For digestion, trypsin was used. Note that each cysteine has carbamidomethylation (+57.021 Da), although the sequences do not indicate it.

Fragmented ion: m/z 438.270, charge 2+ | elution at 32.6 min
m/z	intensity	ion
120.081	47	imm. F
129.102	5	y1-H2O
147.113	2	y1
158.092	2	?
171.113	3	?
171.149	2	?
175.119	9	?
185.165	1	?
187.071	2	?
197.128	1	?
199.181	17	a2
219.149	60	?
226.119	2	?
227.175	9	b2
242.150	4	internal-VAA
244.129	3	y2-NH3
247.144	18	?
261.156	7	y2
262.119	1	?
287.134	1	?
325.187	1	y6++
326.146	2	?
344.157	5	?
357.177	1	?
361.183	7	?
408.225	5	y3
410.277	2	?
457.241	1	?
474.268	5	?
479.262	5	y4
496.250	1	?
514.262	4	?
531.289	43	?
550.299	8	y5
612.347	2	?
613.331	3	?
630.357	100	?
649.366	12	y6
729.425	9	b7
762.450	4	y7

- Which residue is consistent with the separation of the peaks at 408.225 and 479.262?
  Observed difference: 71.037. Matching residue: alanine (A). Residue mass: 71.037.

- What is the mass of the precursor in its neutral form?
  Subtract 1.00728 from the m/z and multiply the result by 2: 874.525 Da.

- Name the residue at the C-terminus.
  K (lysine).

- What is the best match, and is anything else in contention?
  ILVAAFNK
Assignment confidence: 0.99

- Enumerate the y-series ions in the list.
  y1, y2, y3, y4, y5, y6 and y7.

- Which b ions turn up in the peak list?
  b2 and b7.

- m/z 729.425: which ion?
  mz=729.425; ion=b7; description=the first 7 residues (ILVAAFN), charge 1+